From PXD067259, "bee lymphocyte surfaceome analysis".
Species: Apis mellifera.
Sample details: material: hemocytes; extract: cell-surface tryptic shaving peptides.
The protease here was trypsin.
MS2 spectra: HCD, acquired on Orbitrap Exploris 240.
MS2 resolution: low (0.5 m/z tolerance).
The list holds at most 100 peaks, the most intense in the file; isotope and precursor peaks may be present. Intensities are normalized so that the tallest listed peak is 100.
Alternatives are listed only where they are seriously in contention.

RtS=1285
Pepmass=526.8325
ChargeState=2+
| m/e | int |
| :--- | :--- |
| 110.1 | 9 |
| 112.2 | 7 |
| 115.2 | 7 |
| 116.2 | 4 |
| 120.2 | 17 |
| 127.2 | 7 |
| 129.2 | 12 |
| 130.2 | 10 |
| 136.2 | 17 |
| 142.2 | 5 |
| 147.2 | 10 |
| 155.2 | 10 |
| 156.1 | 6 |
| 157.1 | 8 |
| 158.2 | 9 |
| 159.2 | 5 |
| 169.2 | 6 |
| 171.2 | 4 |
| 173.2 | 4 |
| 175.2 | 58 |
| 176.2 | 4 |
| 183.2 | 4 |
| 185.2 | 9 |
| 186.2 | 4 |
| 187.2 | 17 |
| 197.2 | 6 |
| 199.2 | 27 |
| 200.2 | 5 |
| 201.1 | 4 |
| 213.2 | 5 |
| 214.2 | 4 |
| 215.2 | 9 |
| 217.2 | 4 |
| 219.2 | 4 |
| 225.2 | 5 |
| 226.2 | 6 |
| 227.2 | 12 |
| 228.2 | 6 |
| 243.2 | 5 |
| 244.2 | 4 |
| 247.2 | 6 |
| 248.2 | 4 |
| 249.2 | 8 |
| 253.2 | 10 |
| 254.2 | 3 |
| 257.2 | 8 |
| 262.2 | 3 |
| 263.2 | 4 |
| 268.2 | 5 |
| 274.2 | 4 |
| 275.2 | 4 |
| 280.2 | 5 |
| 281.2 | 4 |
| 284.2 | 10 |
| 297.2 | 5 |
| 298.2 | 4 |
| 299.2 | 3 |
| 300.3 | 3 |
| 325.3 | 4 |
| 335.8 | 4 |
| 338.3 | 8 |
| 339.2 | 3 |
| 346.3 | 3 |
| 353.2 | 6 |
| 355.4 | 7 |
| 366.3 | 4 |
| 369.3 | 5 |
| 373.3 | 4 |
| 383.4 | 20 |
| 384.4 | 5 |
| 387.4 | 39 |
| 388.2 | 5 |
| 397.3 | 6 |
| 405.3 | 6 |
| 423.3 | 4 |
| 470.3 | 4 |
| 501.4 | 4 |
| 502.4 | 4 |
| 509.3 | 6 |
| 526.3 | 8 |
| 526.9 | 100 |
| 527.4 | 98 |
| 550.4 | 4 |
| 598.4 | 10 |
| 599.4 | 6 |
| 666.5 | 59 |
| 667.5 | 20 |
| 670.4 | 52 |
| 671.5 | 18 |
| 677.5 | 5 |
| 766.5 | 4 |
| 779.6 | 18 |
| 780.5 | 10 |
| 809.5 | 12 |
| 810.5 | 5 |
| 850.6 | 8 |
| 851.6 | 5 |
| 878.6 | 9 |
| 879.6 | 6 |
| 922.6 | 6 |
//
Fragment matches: 157.1 (y1-H2O), 158.2 (y1-NH3), 175.2 (y1), 199.2 (a2), 227.2 (b2), 257.2 (y2-NH3), 274.2 (y2), 335.8 (y6++), 355.4 (a3), 366.3 (b3-NH3), 369.3 (y3-H2O), 383.4 (b3), 384.4 (b3 isotope), 387.4 (y3), 388.2 (y3 isotope), 666.5 (b6), 667.5 (b6 isotope), 670.4 (y6), 671.5 (y6 isotope), 779.6 (b7), 780.5 (b7 isotope), 809.5 (y7-NH3), 810.5 (y7-NH3 isotope), 850.6 (a8), 878.6 (b8), 879.6 (b8 isotope), 922.6 (y8-NH3)
Match: LLRPADIVR (confident)
Elemental formula: C47H85N15O12
Calculated monoisotopic mass: 1051.6502 Da
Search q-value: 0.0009
Source protein: Acyl carrier protein (LOC102654169, A0A7M7IEF5)
Neutral mass: 1051.650 Da